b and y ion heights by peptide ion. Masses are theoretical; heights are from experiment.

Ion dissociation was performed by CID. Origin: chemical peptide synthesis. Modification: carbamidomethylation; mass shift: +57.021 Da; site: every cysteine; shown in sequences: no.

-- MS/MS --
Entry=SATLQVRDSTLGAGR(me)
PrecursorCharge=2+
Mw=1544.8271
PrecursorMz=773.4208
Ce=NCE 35
- 1357.707: 320 = b14+
- 1300.686: 120 = b13+
- 1229.648: 80 = b12+
- 1173.633: 60 = y11+
- 1172.627: 230 = b11+
- 1059.543: 100 = b10+
- 1045.575: 20 = y10+
- 958.495: 60 = b9+
- 946.506: 30 = y9+
- 871.463: 969 = b8+
- 790.405: 270 = y8+
- 756.436: 260 = b7+
- 729.905: 110 = y14++
- 694.386: 90 = y13++
- 679.357: 50 = b14++
- 675.378: 999 = y7+
- 650.846: 40 = b13++
- 643.862: 380 = y12++
- 600.335: 70 = b6+
- 588.346: 70 = y6+
- 587.320: 30 = y11++
- 586.817: 30 = b11++
- 530.275: 40 = b10++
- 523.291: 30 = y10++
- 501.267: 20 = b5+
- 487.299: 90 = y5+
- 473.757: 60 = y9++
- 436.235: 10 = b8++
- 395.706: 10 = y8++
- 374.215: 90 = y4+
- 373.208: 70 = b4+
- 260.124: 30 = b3+
- 246.156: 10 = y2+

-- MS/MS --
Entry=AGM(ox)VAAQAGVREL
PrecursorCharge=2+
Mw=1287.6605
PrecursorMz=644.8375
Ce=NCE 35
- 1028.531: 260 = b11+
- 1013.574: 100 = y10+
- 914.505: 270 = y9+
- 872.429: 460 = b10+
- 843.468: 390 = y8+
- 773.361: 210 = b9+
- 772.431: 230 = y7+
- 716.340: 280 = b8+
- 609.319: 50 = y12++
- 580.808: 130 = y11++
- 579.290: 999 = b12++
- 573.336: 440 = y5+
- 517.244: 210 = b6+
- 516.314: 170 = y4+
- 514.769: 380 = b11++
- 507.291: 10 = y10++
- 457.756: 30 = y9++
- 446.207: 190 = b5+
- 417.246: 589 = y3+
- 375.170: 80 = b4+
- 276.101: 80 = b3+
- 261.145: 30 = y2+

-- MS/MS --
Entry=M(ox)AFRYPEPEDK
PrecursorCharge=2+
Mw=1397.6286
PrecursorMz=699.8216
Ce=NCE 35
- 1252.530: 233 = b10+
- 1137.503: 300 = b9+
- 1033.495: 33 = y8+
- 911.408: 999 = b7+
- 877.394: 67 = y7+
- 714.330: 100 = y6+
- 685.313: 166 = b5+
- 590.785: 67 = y9++
- 569.255: 100 = b9++
- 522.249: 67 = b4+
- 488.235: 932 = y4+
- 262.140: 233 = y2+

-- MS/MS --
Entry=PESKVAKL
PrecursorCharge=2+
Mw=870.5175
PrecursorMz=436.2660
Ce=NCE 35
- 740.430: 245 = b7+
- 612.335: 999 = b6+
- 541.298: 175 = b5+
- 387.740: 18 = y7++
- 370.719: 333 = b7++
- 331.234: 53 = y3+
- 260.197: 123 = y2+
- 227.103: 35 = b2+
- 132.102: 35 = y1+

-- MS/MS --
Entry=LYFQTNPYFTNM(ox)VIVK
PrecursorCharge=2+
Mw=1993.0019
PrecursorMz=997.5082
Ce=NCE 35
- 1847.904: 40 = b15+
- 1748.835: 60 = b14+
- 1717.862: 10 = y14+
- 1635.751: 40 = b13+
- 1570.793: 30 = y13+
- 1536.683: 20 = b12+
- 1442.735: 150 = y12+
- 1389.647: 20 = b11+
- 1341.687: 230 = y11+
- 1275.604: 40 = b10+
- 1227.644: 999 = y10+
- 1174.557: 70 = b9+
- 1130.591: 50 = y9+
- 1027.488: 50 = b8+
- 967.528: 160 = y8+
- 940.966: 10 = y15++
- 864.425: 20 = b7+
- 859.435: 350 = y14++
- 820.460: 200 = y7+
- 785.900: 70 = y13++
- 767.372: 200 = b6+
- 721.871: 20 = y12++
- 719.412: 80 = y6+
- 653.329: 60 = b5+
- 605.369: 30 = y5+
- 552.282: 20 = b4+
- 458.334: 20 = y4+
- 424.223: 10 = b3+
- 359.265: 50 = y3+

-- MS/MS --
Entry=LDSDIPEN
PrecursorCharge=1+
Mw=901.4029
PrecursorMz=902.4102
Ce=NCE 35
- 789.326: 10 = y7+
- 770.357: 320 = b7+
- 674.299: 30 = y6+
- 641.314: 20 = b6+
- 544.261: 150 = b5+
- 472.240: 20 = y4+
- 431.177: 20 = b4+
- 359.156: 999 = y3+

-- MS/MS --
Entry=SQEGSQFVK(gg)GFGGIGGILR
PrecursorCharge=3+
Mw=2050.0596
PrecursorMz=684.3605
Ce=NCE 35
- 1188.685: 20 = y11+
- 1162.549: 40 = b10+
- 1105.527: 50 = b9+
- 982.521: 20 = y18++
- 946.547: 380 = y10+
- 938.981: 40 = b18++
- 918.492: 969 = y17++
- 889.525: 220 = y9+
- 882.439: 70 = b17++
- 863.389: 370 = b8+
- 853.970: 979 = y16++
- 825.897: 120 = b16++
- 825.460: 70 = y15++
- 797.386: 180 = b15++
- 781.944: 140 = y14++
- 768.876: 280 = b14++
- 764.321: 140 = b7+
- 742.457: 999 = y8+
- 717.914: 180 = y13++
- 712.334: 80 = b13++
- 655.312: 400 = b11++
- 644.380: 190 = y12++
- 628.414: 230 = y6+
- 617.253: 310 = b6+
- 594.846: 809 = y11++
- 581.778: 120 = b10++
- 553.267: 120 = b9++
- 515.330: 939 = y5+
- 489.194: 110 = b5+
- 473.777: 70 = y10++
- 458.309: 340 = y4+
- 445.266: 50 = y9++
- 402.162: 40 = b4+
- 401.287: 50 = y3+
- 371.732: 10 = y8++
- 345.140: 100 = b3+
- 343.221: 20 = y7++
- 314.711: 20 = y6++
- 288.203: 40 = y2+
- 258.169: 10 = y5++
- 216.098: 120 = b2+